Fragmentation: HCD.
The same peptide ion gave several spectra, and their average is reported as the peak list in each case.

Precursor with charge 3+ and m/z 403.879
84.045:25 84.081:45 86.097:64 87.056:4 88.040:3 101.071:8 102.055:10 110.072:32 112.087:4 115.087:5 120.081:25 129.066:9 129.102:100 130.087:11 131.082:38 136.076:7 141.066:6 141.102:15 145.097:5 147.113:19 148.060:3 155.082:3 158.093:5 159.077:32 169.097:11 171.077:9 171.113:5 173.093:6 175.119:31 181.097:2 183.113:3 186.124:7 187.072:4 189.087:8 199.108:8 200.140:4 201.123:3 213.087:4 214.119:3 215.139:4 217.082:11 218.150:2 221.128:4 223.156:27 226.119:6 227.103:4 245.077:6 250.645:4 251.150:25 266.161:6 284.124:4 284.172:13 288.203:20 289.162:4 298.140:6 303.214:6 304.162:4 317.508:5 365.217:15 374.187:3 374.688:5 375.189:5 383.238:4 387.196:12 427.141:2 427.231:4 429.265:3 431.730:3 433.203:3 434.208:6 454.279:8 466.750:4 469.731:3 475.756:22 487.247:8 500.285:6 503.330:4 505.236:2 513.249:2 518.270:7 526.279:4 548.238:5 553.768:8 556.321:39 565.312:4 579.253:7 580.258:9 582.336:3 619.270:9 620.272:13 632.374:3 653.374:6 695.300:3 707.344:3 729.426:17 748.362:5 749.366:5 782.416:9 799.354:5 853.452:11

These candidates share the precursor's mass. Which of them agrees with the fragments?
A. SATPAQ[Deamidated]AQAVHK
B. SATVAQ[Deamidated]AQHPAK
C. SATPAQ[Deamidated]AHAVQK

A; SATPAQ[Deamidated]AQAVHK. Series b and y, matched ions: 12 for A, 5 for B and 9 for C.

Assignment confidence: firm
Interpreted peaks:
84.045	Q-NH3 immonium
84.081	K-NH3 immonium
101.071	Q immonium
110.072	H immonium
129.102	y1-H2O
130.087	y1-NH3
131.082	a2
141.066	b2-H2O
147.113	y1
159.077	b2
266.161	y2-H2O
284.172	y2
298.140	int PAQ[Deamidated]
317.508	y9^3+
383.238	y3
427.231	y8^2+
454.279	y4
475.756	y9^2+
526.279	y10^2+
565.312	y5-NH3
582.336	y5
653.374	y6
782.416	y7
853.452	y8